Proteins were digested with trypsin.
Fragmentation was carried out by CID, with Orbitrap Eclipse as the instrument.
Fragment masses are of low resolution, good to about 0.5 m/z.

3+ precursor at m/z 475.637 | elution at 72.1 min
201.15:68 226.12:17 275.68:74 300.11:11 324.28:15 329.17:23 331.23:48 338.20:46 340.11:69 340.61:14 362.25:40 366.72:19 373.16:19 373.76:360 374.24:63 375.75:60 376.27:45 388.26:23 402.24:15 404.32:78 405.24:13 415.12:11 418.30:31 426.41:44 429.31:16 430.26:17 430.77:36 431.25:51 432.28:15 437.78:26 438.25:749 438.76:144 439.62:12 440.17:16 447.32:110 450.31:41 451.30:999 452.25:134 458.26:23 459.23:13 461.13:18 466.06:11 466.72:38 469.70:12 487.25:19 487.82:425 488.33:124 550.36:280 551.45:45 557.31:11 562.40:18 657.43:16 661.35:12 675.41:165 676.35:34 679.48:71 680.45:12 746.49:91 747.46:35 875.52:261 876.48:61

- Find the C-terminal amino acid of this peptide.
  The residue is lysine (K).

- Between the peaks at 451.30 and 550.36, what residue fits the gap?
  The gap equals 99.06 and corresponds to valine (V), which has a residue mass of 99.07.

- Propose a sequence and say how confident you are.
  {"[TMTpro]-LGSIAEVK[TMTpro]": "high"}

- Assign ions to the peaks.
  275.68 -> y2^2, 329.17 -> b4-H2O^2, 338.20 -> b4^2, 373.76 -> b5^2, 375.75 -> y4^2, 418.30 -> b1, 438.25 -> b6^2, 447.32 -> a2, 451.30 -> y1, 452.25 -> y1 iso1, 487.82 -> b7^2, 550.36 -> y2, 551.45 -> y2 iso1, 675.41 -> b4, 676.35 -> b4 iso1, 679.48 -> y3, 680.45 -> y3 iso1, 746.49 -> b5, 747.46 -> b5 iso1, 875.52 -> b6, 876.48 -> b6 iso1

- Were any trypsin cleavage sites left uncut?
  None were missed.